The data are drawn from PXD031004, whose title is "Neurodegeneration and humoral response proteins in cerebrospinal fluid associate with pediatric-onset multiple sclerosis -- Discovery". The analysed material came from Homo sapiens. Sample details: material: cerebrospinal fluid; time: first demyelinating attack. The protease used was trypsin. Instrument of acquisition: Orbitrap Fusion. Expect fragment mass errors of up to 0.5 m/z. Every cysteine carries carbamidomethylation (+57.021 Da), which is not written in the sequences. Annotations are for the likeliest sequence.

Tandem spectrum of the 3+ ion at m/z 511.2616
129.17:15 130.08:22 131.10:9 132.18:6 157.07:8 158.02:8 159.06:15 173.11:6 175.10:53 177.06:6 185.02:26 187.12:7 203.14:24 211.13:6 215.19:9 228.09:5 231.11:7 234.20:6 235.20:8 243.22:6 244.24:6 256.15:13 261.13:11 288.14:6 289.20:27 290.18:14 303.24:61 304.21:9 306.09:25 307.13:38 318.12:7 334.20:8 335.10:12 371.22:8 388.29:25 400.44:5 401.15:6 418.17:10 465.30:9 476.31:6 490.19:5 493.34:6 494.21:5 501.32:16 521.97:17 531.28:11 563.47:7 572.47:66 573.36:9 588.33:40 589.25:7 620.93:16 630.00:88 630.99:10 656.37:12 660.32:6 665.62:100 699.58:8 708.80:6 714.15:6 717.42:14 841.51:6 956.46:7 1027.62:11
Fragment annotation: 175.10 (y1 +R) | 303.24 (y3 +AG) | 418.17 (y4 +D) | 531.28 (y5 +L) | 660.32 (y6 +E) | 465.30 (y8^2 +RL) | 521.97 (y9^2 +L) | 572.47 (y10^2 +T) | 630.00 (y11^2 +D) | 665.62 (y12^2 +A) | 708.80 (y13^2 +S) | 203.14 (b2 +DS) | 490.19 (b5 +ADT) | 501.32 (b9^2) | 157.07 (y1-H2O) | 215.19 (y2-NH3) | 401.15 (y4-NH3) | 563.47 (y10-H2O^2) | 620.93 (y11-H2O^2) | 656.37 (y12-H2O^2) | 185.02 (b2-H2O) | 256.15 (b3-H2O)
Shortlist:
#1 DSADTLRLELDAGR, 0.99
Modified residues: none
Formula: C62H106N20O25
Matched intensity: 55%
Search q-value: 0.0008
Source protein: Neurexin-1 (NRXN1, Q9ULB1)
Protein positions: 762-775
Taxon: Homo sapiens
Precursor neutral mass: 1530.763 Da
Stretches of unproven order: R7-L8, A12-G13